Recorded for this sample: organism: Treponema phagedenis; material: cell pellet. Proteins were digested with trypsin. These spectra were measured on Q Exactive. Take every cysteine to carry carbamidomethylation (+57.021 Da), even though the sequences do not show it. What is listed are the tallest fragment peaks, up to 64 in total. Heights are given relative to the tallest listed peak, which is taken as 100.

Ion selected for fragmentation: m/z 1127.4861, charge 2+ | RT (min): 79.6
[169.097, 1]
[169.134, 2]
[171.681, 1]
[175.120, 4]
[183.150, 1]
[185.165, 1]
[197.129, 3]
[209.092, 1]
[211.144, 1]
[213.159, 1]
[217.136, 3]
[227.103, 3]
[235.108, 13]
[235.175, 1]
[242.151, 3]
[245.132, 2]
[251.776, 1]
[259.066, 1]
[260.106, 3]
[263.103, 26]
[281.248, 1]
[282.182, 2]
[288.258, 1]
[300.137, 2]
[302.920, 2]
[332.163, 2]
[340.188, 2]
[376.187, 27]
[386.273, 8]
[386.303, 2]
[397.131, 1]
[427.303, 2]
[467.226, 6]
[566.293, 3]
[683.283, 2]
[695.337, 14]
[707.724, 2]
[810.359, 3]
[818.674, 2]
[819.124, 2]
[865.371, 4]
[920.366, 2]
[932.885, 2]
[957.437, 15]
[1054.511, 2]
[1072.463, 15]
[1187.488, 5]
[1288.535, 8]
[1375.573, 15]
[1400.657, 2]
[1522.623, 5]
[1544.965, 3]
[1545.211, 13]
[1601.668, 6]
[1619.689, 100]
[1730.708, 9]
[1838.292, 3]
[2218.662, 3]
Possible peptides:
#1 DFLMQPFSTDDFDEVYER (99%)
Modified residues: none
Chemical formula: C101H140N22O35S
Intensity explained: 78%
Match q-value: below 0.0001
Measured neutral mass: 2252.958 Da
Order not shown by the fragments: D1-F2, M4-Q5, Y16-E17
Assigned peaks: 175.120 = y1; 217.136 = internal LM-CO; 235.108 = a2; 245.132 = internal LM; 260.106 = internal MQ; 263.103 = b2; 332.163 = internal PFS; 376.187 = b3; 467.226 = y3; 566.293 = y4; 695.337 = y5; 810.359 = y6; 865.371 = y14-H2O++; 957.437 = y7; 1072.463 = y8; 1187.488 = y9; 1288.535 = y10; 1375.573 = y11; 1522.623 = y12; 1601.668 = y13-H2O; 1619.689 = y13; 1730.708 = y14-NH3